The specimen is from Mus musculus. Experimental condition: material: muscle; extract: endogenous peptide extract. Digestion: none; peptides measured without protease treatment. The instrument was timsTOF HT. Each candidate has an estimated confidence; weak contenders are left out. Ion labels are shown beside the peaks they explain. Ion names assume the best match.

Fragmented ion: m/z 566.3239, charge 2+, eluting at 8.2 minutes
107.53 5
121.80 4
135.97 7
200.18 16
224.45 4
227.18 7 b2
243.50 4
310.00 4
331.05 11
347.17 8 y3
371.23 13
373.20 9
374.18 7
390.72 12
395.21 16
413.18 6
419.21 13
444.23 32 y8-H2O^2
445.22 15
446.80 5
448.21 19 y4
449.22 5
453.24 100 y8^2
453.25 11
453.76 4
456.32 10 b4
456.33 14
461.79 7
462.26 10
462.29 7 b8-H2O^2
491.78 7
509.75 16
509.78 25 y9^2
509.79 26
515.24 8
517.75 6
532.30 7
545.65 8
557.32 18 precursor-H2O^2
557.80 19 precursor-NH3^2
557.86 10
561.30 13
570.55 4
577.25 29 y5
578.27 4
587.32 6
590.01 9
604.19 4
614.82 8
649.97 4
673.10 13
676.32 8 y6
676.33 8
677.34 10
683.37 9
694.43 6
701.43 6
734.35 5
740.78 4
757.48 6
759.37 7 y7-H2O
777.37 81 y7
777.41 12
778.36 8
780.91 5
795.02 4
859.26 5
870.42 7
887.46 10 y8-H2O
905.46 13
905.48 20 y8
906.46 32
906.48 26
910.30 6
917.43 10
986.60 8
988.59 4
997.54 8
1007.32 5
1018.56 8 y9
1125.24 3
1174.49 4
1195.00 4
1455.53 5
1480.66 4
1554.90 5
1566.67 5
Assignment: LIKTVETRDG [99%]
Modified residues: none | Intensity explained: 41% | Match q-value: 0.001 | Protein match: Vimentin (Vim, P20152) | Residues: 443-452 | Order taken from the database: R8-G10